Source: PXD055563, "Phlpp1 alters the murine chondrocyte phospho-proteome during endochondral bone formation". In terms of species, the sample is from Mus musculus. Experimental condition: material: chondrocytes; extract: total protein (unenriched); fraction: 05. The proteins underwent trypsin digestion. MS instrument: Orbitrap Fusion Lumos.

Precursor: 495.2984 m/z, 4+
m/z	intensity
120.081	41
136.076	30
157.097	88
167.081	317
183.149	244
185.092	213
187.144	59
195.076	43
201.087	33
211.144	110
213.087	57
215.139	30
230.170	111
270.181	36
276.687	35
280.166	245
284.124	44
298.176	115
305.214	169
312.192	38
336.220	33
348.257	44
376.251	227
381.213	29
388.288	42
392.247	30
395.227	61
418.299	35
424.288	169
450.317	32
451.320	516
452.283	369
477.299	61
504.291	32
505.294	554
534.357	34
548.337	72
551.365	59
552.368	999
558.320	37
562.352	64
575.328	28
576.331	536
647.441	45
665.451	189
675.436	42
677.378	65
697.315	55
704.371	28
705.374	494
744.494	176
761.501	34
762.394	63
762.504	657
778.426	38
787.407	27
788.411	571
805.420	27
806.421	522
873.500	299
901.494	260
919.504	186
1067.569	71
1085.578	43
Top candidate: (+304.21)-AEAETLPSLPITK(+304.21), confident, 99%
Precursor error: +0.1 ppm; Bond coverage: 10 of 12; From protein: Bifunctional 3'-phosphoadenosine 5'-phosphosulfate synthase 2 (Papss2, O88428); Location: 240-252
Matched peaks: {"y1": 451.320, "y2": 552.368, "y2^2+": 276.687, "y3": 665.451, "y4": 762.504, "b1": 376.251, "b2": 505.294, "b3": 576.331, "b4": 705.374, "b5": 806.421, "b6": 919.504, "y2-18": 534.357, "y3-18": 647.441, "y4-18": 744.494, "b3-18": 558.320, "b5-18": 788.411, "b6-18": 901.494, "b8-18": 1085.578, "a1": 348.257, "a2": 477.299, "a3": 548.337, "a4": 677.378, "a5": 778.426, "int(PS-28)": 157.097, "int(PS-18)": 167.081, "int(LP-28)": 183.149, "int(PS)": 185.092, "int(TL-28)": 187.144, "int(EA)": 201.087, "int(LP)": 211.144, "int(TL)": 215.139, "int(LPS-18)": 280.166, "int(LPS)": 298.176, "int(TLP)": 312.192, "int(PSLP)": 395.227, "cleaved tag": 305.214}